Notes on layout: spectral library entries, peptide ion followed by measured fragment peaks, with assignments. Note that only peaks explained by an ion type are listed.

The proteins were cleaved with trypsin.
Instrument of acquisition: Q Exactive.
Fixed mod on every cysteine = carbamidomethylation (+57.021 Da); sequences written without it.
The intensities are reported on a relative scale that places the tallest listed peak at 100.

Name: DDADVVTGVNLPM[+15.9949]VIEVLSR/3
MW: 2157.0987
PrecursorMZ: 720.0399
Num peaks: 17
175.119 39 y1
201.123 16 internal-VT
229.118 17 internal-EV
231.062 33 b2
245.095 16 internal-PM[+15.9949]
262.151 10 y2
271.140 15 internal-GVN
417.124 53 b4
474.303 18 y4
516.192 34 b5
530.297 50 y9^2
585.336 19 y5-H2O
603.345 43 y5
716.424 36 y6
815.495 16 y7
995.589 89 y9-CH4SO
1059.587 100 y9
ID confidence: confident, 99%

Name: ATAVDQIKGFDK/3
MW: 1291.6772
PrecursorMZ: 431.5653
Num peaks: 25
130.086 44 y1-NH3
143.118 100 internal-AV-CO
145.097 90 a2
147.113 52 y1
155.082 38 b2-H2O
171.113 34 internal-AV
173.092 61 b2
215.102 12 internal-VD
226.118 23 b3-H2O
244.092 41 internal-DQ
262.139 14 y2
343.159 16 internal-VDQ
409.230 11 y7-H2O^2
409.724 13 y7-NH3^2
448.218 15 y4-H2O
466.229 53 y4
475.750 31 y8^2
525.285 33 y9^2
560.804 29 y10^2
594.324 42 y5
707.409 33 y6
818.440 17 y7-NH3
835.464 15 y7
933.469 11 y8-NH3
950.493 64 y8
ID confidence: confident, 99%